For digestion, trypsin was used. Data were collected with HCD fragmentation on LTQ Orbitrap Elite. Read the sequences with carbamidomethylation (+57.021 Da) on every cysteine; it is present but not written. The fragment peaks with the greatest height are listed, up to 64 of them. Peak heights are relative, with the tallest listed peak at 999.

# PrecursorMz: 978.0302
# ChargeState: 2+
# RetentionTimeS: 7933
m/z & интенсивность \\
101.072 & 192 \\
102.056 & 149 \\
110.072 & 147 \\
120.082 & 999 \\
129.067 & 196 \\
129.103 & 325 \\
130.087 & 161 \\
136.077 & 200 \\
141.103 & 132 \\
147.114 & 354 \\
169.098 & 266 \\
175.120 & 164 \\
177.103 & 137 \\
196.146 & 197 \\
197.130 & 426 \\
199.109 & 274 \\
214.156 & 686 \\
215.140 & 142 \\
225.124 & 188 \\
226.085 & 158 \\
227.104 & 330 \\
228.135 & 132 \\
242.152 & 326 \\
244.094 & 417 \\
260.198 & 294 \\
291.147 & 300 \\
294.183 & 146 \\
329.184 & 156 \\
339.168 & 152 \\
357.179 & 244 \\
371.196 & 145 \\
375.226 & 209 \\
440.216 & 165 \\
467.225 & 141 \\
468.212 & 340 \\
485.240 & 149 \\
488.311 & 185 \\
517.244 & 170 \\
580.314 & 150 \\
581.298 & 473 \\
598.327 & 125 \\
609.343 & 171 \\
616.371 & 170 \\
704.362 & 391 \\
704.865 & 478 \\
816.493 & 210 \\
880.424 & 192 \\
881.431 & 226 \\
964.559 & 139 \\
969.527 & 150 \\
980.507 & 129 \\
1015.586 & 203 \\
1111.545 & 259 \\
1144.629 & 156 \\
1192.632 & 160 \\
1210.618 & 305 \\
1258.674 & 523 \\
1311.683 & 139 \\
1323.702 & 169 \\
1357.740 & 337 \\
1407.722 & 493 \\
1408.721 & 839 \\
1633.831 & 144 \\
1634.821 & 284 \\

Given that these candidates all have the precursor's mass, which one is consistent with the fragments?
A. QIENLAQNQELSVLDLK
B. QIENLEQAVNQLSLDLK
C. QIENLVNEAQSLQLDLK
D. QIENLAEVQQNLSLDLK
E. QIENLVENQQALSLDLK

C
Looking at matched b and y ions, we get 9 for A, 10 for B, 14 for C, 9 for D and 11 for E.

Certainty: 0.99
Matched peaks:
101.072  a(1)+
102.056  immonium E
129.103  y(1)-H2O+
130.087  y(1)-NH3+
147.114  y(1)+
214.156  a(2)+
225.124  b(2)-NH3+
242.152  b(2)+
260.198  y(2)+
329.184  internal QSL
339.168  internal IEN-H2O
357.179  internal IEN
371.196  b(3)+
375.226  y(3)+
467.225  b(4)-H2O+
468.212  b(4)-NH3+
485.240  b(4)+
488.311  y(4)+
580.314  b(5)-H2O+
581.298  b(5)-NH3+
598.327  b(5)+
616.371  y(5)+
816.493  y(7)+
969.527  precursor-NH3++
1015.586  y(9)+
1144.629  y(10)+
1258.674  y(11)+
1357.740  y(12)+